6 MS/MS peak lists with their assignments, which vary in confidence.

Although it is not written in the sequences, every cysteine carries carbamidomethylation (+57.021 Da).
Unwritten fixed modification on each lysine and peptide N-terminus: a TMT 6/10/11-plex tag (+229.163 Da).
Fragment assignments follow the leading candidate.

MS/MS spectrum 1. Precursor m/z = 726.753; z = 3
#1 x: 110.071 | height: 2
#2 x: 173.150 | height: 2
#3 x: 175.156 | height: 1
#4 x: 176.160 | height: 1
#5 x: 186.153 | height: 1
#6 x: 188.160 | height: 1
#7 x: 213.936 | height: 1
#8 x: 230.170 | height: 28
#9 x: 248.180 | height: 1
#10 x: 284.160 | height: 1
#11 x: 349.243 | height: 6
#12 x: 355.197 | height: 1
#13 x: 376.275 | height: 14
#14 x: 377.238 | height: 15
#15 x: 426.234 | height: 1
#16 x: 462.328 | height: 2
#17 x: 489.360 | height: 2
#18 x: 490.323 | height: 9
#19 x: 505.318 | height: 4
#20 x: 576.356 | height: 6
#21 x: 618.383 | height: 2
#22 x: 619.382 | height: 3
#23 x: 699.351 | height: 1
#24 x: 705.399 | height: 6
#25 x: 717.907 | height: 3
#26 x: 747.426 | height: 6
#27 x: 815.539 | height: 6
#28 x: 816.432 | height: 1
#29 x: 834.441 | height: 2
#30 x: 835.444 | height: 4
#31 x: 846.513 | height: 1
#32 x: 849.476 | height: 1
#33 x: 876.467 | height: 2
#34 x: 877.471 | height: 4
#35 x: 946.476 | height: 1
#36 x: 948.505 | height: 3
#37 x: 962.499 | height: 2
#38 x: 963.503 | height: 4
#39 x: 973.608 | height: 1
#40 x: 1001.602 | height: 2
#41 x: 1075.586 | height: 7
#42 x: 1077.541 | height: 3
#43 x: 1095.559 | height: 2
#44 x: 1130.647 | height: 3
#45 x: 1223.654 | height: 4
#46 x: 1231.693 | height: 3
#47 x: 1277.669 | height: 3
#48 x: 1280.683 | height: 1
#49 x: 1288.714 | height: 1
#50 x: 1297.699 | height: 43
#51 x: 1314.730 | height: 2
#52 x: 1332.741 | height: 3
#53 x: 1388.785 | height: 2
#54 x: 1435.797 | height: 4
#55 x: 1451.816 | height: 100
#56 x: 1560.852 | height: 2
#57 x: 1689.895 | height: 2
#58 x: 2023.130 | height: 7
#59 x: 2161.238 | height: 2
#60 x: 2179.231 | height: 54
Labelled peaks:
ion	m/z
y1 +K	376.275
y2 +I	489.360
y5 +VEE	846.513
b3 +LKD	815.539
b5 +GE	1001.602
b6 +E	1130.647
b7 +T	1231.693
b8 +T	1332.741
b10 +VE	1560.852
b11 +E	1689.895
b8-18	1314.730
a5	973.608
intact tag	230.170
Peptide call: LKDGEETTVEEIK, good, 90%
PTMs: only the fixed ones; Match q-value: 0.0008; From protein: Medium-chain acyl-CoA ligase ACSF2, mitochondrial (ACSF2, Q96CM8); Residues: 558-570; Taxon: Homo sapiens

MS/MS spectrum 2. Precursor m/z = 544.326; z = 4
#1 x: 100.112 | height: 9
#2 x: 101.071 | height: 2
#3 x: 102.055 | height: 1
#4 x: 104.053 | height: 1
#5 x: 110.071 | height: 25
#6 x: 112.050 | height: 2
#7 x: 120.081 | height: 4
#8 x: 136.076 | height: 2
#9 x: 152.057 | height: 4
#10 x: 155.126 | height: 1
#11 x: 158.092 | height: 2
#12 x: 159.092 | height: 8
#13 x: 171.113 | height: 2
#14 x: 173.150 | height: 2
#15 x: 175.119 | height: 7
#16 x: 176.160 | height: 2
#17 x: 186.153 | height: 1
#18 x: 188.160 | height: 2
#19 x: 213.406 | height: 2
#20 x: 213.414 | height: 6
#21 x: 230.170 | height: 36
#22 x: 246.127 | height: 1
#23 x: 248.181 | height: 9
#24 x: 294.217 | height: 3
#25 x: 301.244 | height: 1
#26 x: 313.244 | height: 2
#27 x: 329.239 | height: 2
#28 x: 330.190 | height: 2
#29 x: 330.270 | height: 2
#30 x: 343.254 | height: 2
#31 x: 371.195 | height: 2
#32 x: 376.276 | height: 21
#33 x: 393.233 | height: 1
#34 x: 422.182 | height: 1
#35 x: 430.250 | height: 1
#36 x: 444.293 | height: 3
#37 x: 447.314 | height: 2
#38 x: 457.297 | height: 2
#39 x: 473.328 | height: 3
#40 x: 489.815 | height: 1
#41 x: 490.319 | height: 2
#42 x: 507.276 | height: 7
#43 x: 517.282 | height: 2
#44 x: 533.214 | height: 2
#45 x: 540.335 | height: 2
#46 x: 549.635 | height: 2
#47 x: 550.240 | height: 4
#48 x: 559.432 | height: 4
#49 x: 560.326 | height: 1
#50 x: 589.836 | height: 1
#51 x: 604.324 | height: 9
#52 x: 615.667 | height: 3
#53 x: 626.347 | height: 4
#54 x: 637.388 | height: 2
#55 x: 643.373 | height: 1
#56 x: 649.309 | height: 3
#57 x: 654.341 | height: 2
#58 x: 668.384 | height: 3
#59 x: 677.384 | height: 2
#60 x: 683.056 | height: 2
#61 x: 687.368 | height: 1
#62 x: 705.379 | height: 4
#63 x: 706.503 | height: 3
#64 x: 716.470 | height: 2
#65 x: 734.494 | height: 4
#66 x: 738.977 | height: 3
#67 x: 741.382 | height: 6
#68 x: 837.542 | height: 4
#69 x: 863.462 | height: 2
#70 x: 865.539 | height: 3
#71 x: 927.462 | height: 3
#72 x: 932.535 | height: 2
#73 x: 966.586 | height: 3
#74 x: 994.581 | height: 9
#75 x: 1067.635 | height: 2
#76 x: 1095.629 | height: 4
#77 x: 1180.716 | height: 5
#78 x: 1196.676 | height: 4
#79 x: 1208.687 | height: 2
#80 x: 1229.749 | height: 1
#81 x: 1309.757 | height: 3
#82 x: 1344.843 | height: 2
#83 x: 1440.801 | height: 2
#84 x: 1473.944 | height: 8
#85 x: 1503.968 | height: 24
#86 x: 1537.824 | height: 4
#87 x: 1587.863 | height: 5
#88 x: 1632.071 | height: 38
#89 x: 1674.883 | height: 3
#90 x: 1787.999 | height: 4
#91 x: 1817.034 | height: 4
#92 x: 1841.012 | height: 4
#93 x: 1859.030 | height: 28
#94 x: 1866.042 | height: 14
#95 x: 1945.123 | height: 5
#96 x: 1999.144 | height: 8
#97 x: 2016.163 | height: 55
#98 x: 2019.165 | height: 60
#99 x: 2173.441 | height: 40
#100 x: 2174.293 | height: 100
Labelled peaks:
ion	m/z
y1 +K	376.276
y4^2 +MNK	489.815
y5^2 +T	540.335
y6 +T	1180.716
y7 +E	1309.757
y8 +M	1440.801
y9 +F	1587.863
b1^2 +K	294.217
b2 +F	734.494
b3 +M	865.539
b4 +E	994.581
b5 +T	1095.629
b6 +T	1196.676
b6-18^2	589.836
a1	559.432
a2	706.503
a3	837.542
a4	966.586
a5	1067.635
precursor	2174.293
E immonium	102.055
M immonium	104.053
F immonium	120.081
intact tag	230.170
Peptide call: KFMETTMNKK, good, 90%
PTMs: only the fixed ones; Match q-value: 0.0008; From protein: Guanylate-binding protein 6 (GBP6, Q6ZN66); Residues: 382-391; Taxon: Homo sapiens

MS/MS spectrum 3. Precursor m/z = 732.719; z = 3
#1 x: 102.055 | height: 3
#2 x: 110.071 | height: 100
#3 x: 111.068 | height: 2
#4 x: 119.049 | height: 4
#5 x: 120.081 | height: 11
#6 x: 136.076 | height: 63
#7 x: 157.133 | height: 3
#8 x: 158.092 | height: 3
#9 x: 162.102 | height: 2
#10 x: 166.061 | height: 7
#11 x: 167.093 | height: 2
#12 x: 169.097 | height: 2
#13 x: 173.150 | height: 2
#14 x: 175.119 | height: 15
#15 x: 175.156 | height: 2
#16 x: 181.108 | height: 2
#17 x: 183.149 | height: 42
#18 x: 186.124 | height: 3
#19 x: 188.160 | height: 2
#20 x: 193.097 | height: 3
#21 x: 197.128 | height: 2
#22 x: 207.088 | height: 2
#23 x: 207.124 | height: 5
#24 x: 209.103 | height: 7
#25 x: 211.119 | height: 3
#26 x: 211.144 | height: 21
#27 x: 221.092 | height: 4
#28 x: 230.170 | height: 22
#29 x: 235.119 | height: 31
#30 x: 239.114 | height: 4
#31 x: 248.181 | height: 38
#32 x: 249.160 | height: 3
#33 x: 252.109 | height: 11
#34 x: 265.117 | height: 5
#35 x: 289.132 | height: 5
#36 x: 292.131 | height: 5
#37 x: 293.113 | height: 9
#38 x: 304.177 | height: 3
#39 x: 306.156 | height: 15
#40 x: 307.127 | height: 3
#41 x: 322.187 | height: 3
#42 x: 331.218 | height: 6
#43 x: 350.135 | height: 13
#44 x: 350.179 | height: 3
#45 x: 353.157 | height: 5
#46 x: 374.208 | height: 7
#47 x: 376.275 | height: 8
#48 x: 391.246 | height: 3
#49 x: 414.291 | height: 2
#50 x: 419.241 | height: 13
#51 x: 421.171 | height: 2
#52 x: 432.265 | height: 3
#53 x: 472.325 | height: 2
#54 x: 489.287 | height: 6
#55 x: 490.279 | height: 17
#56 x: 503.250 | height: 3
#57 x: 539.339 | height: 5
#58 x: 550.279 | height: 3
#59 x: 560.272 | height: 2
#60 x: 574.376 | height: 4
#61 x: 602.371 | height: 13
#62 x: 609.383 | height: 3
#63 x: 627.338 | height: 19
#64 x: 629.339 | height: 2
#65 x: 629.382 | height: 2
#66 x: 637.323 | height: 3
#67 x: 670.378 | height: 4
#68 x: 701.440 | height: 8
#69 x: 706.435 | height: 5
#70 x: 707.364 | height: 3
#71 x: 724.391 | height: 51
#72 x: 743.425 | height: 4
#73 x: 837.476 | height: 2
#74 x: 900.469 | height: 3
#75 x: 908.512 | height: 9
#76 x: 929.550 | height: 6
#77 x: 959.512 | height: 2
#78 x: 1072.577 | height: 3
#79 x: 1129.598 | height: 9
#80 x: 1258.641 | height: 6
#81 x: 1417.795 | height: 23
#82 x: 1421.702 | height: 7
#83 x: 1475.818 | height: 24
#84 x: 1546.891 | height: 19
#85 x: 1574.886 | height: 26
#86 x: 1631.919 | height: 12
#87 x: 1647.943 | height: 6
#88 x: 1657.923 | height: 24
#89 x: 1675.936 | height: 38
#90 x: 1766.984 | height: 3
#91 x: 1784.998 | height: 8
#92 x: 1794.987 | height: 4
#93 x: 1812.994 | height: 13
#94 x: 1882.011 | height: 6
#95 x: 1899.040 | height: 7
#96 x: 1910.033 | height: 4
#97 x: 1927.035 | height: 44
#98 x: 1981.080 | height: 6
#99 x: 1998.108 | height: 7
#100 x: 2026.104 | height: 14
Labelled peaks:
ion	m/z
y1 +K	376.275
y2 +Y	539.339
y3 +M	670.378
y5 +TE	900.469
b2 +LA	414.291
b4 +SQ	629.382
b5 +N	743.425
b7-18	959.512
E immonium	102.055
F immonium	120.081
Y immonium	136.076
intact tag	230.170
Peptide call: LASQNFSYGVTEMYK, good, 90%
PTMs: only the fixed ones; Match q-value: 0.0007; From protein: L-2-hydroxyglutarate dehydrogenase, mitochondrial (L2HGDH, Q9H9P8); Residues: 360-374; Taxon: Homo sapiens

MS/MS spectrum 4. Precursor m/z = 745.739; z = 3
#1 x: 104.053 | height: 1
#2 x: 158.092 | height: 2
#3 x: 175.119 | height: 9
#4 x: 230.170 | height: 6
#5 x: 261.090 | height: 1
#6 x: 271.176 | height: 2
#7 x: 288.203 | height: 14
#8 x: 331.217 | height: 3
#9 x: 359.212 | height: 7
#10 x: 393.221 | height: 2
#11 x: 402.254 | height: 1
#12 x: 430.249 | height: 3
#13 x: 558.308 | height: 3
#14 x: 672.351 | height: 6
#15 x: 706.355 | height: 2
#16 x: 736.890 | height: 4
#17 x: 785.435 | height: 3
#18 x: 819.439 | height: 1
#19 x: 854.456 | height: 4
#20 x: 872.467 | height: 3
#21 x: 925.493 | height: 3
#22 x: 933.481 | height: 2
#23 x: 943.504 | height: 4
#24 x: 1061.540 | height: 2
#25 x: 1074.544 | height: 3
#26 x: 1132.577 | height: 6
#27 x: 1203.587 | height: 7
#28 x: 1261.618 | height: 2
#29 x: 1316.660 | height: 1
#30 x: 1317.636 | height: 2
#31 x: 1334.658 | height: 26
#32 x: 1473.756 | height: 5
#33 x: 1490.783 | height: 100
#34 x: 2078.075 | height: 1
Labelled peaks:
ion	m/z
y1 +R	175.119
y3^2 +EK	331.217
y1-17	158.092
intact tag	230.170
Peptide call: LGAAPEEESAYVAGEKR, tentative, 60%; something unlisted, tentative, 40%

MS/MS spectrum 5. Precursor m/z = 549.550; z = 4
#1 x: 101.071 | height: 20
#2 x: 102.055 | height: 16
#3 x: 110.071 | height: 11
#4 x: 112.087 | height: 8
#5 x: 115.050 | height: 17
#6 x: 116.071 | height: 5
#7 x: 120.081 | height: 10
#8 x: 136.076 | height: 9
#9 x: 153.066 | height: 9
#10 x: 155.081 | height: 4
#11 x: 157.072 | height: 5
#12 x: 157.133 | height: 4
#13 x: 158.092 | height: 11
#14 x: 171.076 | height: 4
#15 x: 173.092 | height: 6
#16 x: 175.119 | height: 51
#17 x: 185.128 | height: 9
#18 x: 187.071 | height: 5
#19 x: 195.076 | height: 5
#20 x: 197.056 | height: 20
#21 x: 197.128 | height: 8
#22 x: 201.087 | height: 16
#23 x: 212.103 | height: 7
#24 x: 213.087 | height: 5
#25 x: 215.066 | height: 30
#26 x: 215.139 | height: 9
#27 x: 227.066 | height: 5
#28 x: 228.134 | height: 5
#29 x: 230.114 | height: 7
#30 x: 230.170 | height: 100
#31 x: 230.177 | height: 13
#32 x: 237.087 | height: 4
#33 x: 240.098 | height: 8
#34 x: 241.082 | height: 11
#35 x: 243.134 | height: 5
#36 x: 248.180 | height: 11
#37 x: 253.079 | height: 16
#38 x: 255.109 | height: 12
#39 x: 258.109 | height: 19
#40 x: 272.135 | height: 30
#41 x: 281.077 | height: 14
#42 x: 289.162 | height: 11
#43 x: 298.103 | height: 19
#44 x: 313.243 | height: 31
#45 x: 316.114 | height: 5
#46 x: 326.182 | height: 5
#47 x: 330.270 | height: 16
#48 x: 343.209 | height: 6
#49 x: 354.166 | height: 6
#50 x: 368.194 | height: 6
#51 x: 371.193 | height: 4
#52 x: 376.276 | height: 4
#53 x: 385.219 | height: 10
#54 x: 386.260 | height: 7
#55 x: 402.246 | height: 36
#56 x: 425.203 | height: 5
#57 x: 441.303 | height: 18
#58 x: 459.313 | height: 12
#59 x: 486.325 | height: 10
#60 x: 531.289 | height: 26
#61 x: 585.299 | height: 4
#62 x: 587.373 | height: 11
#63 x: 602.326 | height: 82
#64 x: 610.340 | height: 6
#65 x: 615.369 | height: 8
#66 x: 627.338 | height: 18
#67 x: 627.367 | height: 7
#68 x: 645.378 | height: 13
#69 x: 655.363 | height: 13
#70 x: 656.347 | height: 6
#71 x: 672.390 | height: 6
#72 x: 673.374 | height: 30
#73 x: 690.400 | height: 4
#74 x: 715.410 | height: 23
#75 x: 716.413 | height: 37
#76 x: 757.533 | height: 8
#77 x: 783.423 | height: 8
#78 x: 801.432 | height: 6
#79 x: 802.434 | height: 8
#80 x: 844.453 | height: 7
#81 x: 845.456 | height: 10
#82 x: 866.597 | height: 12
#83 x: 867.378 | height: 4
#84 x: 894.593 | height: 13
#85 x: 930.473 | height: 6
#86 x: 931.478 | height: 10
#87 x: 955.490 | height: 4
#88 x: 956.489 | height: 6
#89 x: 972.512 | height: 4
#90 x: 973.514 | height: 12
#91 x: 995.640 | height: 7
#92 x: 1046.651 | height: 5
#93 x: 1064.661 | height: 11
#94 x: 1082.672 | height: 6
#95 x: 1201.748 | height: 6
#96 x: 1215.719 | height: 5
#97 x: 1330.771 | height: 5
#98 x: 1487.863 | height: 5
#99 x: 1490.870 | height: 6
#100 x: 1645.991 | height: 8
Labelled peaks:
ion	m/z
y1 +R	175.119
y3 +PA	343.209
y7	867.378
b3 +LKG	757.533
b4 +H	894.593
b5 +T	995.640
b6 +S	1082.672
b7^2 +F	615.369
b11^2	845.456
y1-17	158.092
y3-17	326.182
b6-18	1064.661
a4	866.597
H immonium	110.071
R-17 immonium	112.087
F immonium	120.081
Y immonium	136.076
intact tag	230.170
Peptide call: LKGHTSFVNSCYPAR, good, 90%
PTMs: only the fixed ones; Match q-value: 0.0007; From protein: U5 small nuclear ribonucleoprotein 40 kDa protein (SNRNP40, Q96DI7); Residues: 147-161; Taxon: Homo sapiens

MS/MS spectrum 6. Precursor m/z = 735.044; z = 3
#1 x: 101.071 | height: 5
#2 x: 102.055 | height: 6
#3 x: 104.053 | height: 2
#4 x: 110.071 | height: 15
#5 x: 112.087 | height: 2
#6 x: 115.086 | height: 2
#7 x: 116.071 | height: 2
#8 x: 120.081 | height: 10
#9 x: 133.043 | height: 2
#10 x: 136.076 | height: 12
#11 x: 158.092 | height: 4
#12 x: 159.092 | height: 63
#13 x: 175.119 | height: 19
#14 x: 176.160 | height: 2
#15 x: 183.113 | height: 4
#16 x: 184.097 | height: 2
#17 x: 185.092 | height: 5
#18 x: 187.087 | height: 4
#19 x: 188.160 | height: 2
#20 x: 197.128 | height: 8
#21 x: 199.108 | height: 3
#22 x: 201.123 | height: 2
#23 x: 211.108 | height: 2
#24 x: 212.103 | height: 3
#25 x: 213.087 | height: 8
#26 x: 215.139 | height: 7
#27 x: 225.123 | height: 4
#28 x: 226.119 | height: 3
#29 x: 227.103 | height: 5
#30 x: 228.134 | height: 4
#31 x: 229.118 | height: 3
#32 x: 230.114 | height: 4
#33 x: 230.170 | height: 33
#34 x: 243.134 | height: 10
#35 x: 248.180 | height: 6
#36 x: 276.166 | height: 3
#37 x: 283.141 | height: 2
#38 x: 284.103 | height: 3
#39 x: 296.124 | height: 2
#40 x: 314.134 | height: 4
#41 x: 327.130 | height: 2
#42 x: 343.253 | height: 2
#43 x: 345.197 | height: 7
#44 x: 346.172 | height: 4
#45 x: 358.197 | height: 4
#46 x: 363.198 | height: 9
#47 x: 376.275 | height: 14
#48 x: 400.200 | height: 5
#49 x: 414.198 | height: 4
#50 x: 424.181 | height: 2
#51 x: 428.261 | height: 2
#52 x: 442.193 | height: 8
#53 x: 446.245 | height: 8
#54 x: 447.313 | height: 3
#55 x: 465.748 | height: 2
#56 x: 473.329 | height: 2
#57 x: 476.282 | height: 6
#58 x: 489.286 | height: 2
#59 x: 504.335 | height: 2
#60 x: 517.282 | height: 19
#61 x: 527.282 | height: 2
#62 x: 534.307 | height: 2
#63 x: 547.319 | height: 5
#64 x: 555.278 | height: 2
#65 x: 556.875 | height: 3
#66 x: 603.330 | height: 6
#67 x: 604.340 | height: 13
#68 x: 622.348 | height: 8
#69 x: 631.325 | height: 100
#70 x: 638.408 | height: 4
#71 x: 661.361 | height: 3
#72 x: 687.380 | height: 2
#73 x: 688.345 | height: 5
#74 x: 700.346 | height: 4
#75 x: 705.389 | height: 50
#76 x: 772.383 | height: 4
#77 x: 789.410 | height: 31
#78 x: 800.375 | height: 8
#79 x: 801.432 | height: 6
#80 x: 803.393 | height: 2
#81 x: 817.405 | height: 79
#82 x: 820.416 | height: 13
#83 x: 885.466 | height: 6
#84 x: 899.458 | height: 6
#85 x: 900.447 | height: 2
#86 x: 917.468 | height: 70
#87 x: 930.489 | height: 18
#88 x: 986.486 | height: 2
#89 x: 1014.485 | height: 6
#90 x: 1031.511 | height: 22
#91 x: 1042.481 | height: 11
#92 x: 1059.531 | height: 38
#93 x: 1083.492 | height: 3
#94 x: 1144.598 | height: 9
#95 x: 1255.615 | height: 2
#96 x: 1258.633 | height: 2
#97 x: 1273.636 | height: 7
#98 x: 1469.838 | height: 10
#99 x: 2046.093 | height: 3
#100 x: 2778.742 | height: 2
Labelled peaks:
ion	m/z
y1 +R	175.119
y2 +T	276.166
y3 +S	363.198
y4 +I	476.282
y5 +A	547.319
y6 +G	604.340
y7 +T	705.389
y8 +D	820.416
y9 +P	917.468
y10 +N	1031.511
y11 +I	1144.598
y12 +E	1273.636
b1 +D	345.197
b2 +T	446.245
b3 +A	517.282
b4 +N	631.325
b5 +W	817.405
b6 +L	930.489
b7 +E	1059.531
y1-17	158.092
y3-17	346.172
y7-18	687.380
y8-17	803.393
y9-18	899.458
y9-17	900.447
y10-17	1014.485
b5-17	800.375
a3	489.286
a4	603.330
a5	789.410
int IS-18	183.113
int PD-28	185.092
int IS	201.123
int NP	212.103
int PD	213.087
int LE-28	215.139
int LE-18	225.123
int IN	228.134
int TGA	230.114
int LE	243.134
int PDT-18	296.124
int PDT	314.134
int NPD	327.130
int PDTGA	442.193
int PDTGAI	555.278
E immonium	102.055
R-17 immonium	112.087
W immonium	159.092
intact tag	230.170
Peptide call: DTANWLEINPDTGAISTR, firm, 99%
PTMs: only the fixed ones; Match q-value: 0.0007; From protein: Cadherin-1 (CDH1, P12830); Residues: 528-545; Taxon: Homo sapiens

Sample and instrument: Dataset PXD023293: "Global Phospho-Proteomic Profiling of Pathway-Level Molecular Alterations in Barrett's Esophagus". Species: Homo sapiens. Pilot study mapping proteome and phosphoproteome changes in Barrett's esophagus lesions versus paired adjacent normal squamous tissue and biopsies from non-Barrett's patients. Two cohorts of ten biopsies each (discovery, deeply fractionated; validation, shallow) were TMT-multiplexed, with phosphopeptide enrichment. Digest: trypsin. MS/MS acquired on Q Exactive HF-X. Fragment peaks have been charge-reduced to 1+ wherever their charge could be determined.